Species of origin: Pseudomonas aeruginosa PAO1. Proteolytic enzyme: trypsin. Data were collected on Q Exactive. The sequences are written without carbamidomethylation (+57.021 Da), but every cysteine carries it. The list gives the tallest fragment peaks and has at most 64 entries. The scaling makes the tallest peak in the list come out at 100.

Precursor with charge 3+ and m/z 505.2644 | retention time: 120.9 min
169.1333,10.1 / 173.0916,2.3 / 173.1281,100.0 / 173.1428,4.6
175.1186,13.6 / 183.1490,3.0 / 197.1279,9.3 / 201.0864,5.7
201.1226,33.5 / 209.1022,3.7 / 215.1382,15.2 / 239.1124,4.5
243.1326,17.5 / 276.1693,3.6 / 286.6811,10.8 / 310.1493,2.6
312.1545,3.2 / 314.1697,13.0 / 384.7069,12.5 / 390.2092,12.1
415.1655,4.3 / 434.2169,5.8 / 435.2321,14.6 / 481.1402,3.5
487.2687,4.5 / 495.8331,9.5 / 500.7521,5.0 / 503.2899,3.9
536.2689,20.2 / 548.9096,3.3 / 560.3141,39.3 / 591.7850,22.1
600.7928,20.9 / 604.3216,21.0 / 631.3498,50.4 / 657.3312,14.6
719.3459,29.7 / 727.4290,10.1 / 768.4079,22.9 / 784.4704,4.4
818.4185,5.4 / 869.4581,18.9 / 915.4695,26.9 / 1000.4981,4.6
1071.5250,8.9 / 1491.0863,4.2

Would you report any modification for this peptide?
None.

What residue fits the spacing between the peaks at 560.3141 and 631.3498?
With a residue mass of 71.0371, alanine (A) matches the gap of 71.0357.

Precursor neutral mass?
1512.771 Da. Working: subtract the proton mass 1.00728 from the m/z, then multiply by 3.

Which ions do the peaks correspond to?
173.0916 -> int. EA-CO | 173.1281 -> a2 | 175.1186 -> y1 | 201.0864 -> int. EA | 201.1226 -> b2 | 209.1022 -> int. HA | 215.1382 -> int. IE-CO | 239.1124 -> int. TH | 243.1326 -> int. IE | 310.1493 -> int. THA | 314.1697 -> int. IEA | 384.7069 -> y7++ | 390.2092 -> y3 | 435.2321 -> y8++ | 500.7521 -> y9++ | 503.2899 -> y4 | 536.2689 -> y10++ | 560.3141 -> y5 | 591.7850 -> y11-H2O++ | 600.7928 -> y11++ | 631.3498 -> y6 | 657.3312 -> y12++ | 768.4079 -> y7 | 869.4581 -> y8 | 1000.4981 -> y9 | 1071.5250 -> y10

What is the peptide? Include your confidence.
SLIEAMTHAGIQSR
Certainty: 99%

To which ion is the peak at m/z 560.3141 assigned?
Assignment for m/z 560.3141: y5, i.e. the last 5 residues (GIQSR), charge 1+.

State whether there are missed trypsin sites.
None present.